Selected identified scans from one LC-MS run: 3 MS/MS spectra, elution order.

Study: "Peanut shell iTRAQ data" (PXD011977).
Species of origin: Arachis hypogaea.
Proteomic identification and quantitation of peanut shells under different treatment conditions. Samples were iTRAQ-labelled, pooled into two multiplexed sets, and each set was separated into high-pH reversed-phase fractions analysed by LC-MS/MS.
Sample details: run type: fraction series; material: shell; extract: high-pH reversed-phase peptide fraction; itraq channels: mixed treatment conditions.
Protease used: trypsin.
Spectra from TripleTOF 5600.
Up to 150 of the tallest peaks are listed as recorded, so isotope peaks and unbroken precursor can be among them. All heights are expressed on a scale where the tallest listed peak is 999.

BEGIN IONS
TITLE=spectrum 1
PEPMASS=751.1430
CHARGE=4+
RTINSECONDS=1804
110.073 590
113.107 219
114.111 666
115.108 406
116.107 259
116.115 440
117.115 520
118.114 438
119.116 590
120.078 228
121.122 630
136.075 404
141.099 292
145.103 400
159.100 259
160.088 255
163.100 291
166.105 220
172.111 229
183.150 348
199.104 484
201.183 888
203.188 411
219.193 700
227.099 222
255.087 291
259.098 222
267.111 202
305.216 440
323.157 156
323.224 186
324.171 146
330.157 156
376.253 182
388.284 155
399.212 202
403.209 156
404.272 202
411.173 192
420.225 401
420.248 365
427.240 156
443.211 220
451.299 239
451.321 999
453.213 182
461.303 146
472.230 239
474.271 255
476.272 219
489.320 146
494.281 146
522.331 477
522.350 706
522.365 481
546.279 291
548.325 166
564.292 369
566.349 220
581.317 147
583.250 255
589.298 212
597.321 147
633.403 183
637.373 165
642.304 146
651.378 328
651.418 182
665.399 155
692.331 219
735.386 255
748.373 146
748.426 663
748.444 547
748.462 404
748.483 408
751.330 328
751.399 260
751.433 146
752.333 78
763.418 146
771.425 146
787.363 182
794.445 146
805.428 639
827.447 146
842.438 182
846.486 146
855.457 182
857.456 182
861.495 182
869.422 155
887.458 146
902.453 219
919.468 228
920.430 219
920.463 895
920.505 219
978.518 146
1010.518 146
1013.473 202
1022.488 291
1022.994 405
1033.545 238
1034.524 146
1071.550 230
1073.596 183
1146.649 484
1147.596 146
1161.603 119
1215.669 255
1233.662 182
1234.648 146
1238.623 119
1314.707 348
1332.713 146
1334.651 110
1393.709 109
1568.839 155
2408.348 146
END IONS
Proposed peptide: (itraq8)-DGSQLDLLSVHETSQEPLPEAK(itraq8)
Reliability: near certain, 99%
Elemental formula: C116[13C]14H213N33[15N]2O45 | Protein match: Eukaryotic translation initiation factor 3 subunit D (Ahy_A10g051089, A0A444WYH7) | Position in protein: 284-305 | Precursor neutral mass: 3000.543 Da
Fragment ions: 110.073 (Imm-H) | 113.107 (tag reporter) | 114.111 (tag reporter) | 115.108 (tag reporter) | 116.107 (tag reporter) | 116.115 (tag reporter) | 117.115 (tag reporter) | 118.114 (tag reporter) | 119.116 (tag reporter) | 121.122 (tag reporter) | 451.321 (y1) | 522.350 (y2) | 546.279 (b3-H2O) | 564.292 (b3) | 735.386 (b11^2) | 748.444 (y4) | 805.428 (b5) | 842.438 (y20^3) | 902.453 (b6-H2O) | 919.468 (y14-H2O^2) | 920.463 (b6) | 1022.488 (b16^2) | 1022.994 (b16^2 isotope) | 1033.545 (b7) | 1146.649 (b8) | 1215.669 (y8) | 1233.662 (b9) | 1314.707 (b10-H2O) | 1332.713 (b10)

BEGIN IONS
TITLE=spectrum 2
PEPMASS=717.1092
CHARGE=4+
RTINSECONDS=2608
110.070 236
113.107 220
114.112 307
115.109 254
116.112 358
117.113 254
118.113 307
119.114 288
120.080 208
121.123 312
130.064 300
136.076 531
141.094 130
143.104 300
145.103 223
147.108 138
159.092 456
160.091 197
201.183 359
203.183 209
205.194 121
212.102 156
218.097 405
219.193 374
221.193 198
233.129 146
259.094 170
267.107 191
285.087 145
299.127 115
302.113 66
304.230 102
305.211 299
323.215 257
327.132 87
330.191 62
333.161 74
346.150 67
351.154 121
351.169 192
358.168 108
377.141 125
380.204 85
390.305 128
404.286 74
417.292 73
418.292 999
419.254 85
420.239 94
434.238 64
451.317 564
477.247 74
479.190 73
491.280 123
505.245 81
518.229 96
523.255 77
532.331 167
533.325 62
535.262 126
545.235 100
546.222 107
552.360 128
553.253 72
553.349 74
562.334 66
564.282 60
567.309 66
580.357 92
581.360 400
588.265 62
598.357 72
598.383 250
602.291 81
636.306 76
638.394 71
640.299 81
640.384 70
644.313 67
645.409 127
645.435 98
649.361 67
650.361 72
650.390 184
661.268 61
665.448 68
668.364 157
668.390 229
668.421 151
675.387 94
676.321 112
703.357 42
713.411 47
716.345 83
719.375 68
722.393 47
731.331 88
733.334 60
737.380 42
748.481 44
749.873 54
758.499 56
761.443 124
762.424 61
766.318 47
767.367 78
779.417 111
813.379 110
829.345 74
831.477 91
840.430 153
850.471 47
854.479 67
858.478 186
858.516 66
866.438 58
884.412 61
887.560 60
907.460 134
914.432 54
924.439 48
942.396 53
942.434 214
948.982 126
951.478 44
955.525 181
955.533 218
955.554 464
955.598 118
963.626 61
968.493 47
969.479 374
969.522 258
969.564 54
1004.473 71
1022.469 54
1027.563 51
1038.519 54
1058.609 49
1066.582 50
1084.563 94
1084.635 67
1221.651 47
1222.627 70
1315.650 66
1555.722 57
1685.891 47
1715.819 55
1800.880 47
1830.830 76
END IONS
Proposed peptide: (itraq8)-LYSWDPNSTYIHEPPYFK(itraq8)
Reliability: near certain, 99%
Elemental formula: C123[13C]14H193N29[15N]2O36 | Precursor neutral mass: 2864.408 Da
Fragment ions: 110.070 (Imm-H) | 113.107 (tag reporter) | 114.112 (tag reporter) | 115.109 (tag reporter) | 116.112 (tag reporter) | 117.113 (tag reporter) | 118.113 (tag reporter) | 119.114 (tag reporter) | 136.076 (Imm-Y) | 159.092 (Imm-W) | 305.211 (cleaved tag) | 390.305 (a1) | 418.292 (b1) | 451.317 (y1) | 505.245 (PPYF internal) | 581.360 (b2) | 598.383 (y2) | 640.384 (a3) | 650.390 (b3-H2O) | 668.390 (b3) | 761.443 (y3) | 854.479 (b4) | 858.516 (y4) | 948.982 (y13^2) | 951.478 (b5-H2O) | 955.554 (y5) | 969.479 (b5) | 1004.473 (b14^2) | 1066.582 (y6-H2O) | 1221.651 (y7) | 1685.891 (y11)

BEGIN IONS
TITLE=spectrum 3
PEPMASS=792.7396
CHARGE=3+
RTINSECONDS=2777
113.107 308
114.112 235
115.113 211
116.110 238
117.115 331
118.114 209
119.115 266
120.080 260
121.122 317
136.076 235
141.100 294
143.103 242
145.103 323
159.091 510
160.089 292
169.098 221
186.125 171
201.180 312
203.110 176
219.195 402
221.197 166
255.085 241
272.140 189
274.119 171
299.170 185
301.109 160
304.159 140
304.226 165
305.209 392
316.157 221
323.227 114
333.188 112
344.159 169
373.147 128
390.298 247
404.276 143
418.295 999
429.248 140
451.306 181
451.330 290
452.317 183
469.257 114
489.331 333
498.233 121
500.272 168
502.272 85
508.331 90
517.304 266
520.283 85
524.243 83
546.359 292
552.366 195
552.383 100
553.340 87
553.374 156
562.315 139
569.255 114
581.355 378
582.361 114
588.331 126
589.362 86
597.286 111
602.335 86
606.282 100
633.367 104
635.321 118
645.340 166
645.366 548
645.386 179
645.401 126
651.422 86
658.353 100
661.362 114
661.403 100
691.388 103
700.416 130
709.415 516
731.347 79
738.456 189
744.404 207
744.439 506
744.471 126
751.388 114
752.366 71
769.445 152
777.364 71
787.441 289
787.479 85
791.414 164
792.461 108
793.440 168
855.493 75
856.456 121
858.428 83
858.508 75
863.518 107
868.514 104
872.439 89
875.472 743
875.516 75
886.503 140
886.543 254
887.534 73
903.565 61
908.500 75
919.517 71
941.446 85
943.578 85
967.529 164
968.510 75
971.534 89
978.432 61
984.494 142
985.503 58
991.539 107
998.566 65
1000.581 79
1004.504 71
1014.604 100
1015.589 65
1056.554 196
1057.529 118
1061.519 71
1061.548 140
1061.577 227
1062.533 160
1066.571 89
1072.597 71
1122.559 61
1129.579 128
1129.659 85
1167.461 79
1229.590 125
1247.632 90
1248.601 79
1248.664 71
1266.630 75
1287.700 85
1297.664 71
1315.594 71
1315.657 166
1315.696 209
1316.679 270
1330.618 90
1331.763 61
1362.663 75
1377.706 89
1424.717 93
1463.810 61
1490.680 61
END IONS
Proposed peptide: (itraq8)-LAGPGSVGADGEWMVGAAIGTR
Reliability: near certain, 99%
Elemental formula: C96[13C]7H166N29[15N]O32S | Precursor neutral mass: 2375.197 Da
Fragment ions: 113.107 (tag reporter) | 114.112 (tag reporter) | 115.113 (tag reporter) | 116.110 (tag reporter) | 117.115 (tag reporter) | 118.114 (tag reporter) | 119.115 (tag reporter) | 121.122 (tag reporter) | 159.091 (Imm-W) | 299.170 (VGAA internal) | 316.157 (y3-NH3) | 333.188 (y3) | 390.298 (a1) | 418.295 (b1) | 429.248 (y4-NH3) | 489.331 (b2) | 517.304 (y5) | 546.359 (b3) | 645.366 (y7) | 700.416 (b5) | 744.439 (y8) | 769.445 (b6-H2O) | 868.514 (b7-H2O) | 875.472 (y9) | 886.543 (b7) | 1014.604 (b9) | 1061.548 (y10) | 1229.590 (y12-H2O) | 1247.632 (y12) | 1297.664 (b12-H2O) | 1315.696 (b12) | 1362.663 (y13) | 1490.680 (y15)